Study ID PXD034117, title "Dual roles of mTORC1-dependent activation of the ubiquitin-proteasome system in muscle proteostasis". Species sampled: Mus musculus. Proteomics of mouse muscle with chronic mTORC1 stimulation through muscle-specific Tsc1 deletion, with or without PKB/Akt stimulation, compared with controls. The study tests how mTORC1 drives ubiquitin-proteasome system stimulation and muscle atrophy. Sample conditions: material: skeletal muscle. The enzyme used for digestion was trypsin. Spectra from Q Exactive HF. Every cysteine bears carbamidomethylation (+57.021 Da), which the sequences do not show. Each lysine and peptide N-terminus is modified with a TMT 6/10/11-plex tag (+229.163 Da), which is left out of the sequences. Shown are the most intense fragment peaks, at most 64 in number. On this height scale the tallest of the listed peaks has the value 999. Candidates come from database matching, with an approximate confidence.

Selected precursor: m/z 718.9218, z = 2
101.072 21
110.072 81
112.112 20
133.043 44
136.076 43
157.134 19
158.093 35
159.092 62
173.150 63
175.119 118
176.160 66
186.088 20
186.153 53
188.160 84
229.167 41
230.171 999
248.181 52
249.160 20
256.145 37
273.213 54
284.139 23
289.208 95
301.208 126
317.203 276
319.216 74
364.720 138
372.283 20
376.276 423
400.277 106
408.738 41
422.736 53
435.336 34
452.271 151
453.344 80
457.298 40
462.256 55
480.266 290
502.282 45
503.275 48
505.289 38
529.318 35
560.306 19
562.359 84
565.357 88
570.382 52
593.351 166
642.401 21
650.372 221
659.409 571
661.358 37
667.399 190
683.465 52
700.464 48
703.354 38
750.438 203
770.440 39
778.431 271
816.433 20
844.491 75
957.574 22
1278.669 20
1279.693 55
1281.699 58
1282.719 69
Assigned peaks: [(376.276, "y(1) +K"), (562.359, "y(2) +W"), (659.409, "y(3) +P"), (844.491, "y(5) +GQ"), (957.574, "y(6) +L"), (317.203, "b(1) +S"), (480.266, "b(2) +Y"), (593.351, "b(3) +L"), (650.372, "b(4) +G"), (778.431, "b(5) +Q"), (770.440, "y(4)-NH3"), (462.256, "b(2)-H2O"), (289.208, "a(1)"), (452.271, "a(2)"), (565.357, "a(3)"), (750.438, "a(5)"), (158.093, "internal GQ-CO"), (186.088, "internal GQ"), (256.145, "internal PW-CO"), (284.139, "internal PW"), (101.072, "Imm-Q"), (136.076, "Imm-Y"), (159.092, "Imm-W"), (230.171, "tag ion")]
Ranking:
1) SYLGQPWK | 0.99
Mods: only the fixed ones; Formula: C63[13C]8H107N13[15N]2O16; Theoretical neutral mass: 1435.8229 Da; Mass error: +4.3 ppm; Backbone bonds with an ion: 7 of 7; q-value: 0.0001; From protein: Serine/threonine-protein kinase SBK2 (Sbk2, P0C5K1); Residues: 323-330; Taxon: Mus musculus; Precursor neutral mass: 1435.829 Da